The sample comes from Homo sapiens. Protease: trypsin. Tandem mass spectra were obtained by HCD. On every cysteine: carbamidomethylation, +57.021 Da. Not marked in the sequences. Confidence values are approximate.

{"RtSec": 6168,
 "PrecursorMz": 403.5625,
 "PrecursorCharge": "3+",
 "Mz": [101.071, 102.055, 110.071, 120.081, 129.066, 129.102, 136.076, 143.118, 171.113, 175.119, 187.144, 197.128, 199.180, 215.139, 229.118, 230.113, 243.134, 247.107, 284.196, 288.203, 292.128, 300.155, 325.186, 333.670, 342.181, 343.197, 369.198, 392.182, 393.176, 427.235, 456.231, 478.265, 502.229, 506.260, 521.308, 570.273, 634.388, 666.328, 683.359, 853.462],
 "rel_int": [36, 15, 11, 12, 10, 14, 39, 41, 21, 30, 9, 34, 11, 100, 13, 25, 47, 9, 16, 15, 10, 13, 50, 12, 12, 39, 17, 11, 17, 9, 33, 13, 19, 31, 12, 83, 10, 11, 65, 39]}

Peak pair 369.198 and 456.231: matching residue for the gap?
A gap of 87.033 fits serine (S), residue mass 87.032.

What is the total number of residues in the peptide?
Peptide length = 11 residues.

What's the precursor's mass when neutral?
1207.666 Da, found by subtracting 1.00728 from the m/z and multiplying the difference by 3.

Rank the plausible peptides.
LEIGILNSGHR (0.99)

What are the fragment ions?
215.139 = a2+ | 570.273 = y5+ | 683.359 = y6+ | 243.134 = b2+ | 143.118 = int. IG-CO | 853.462 = y8+ | 456.231 = y4+ | 175.119 = y1+ | 171.113 = int. IG | 369.198 = y3+ | 284.196 = int. IGI | 102.055 = immonium E | 300.155 = int. EIG | 342.181 = y6++ | 333.670 = y6-NH3++ | 666.328 = y6-NH3+ | 110.071 = immonium H | 427.235 = y8++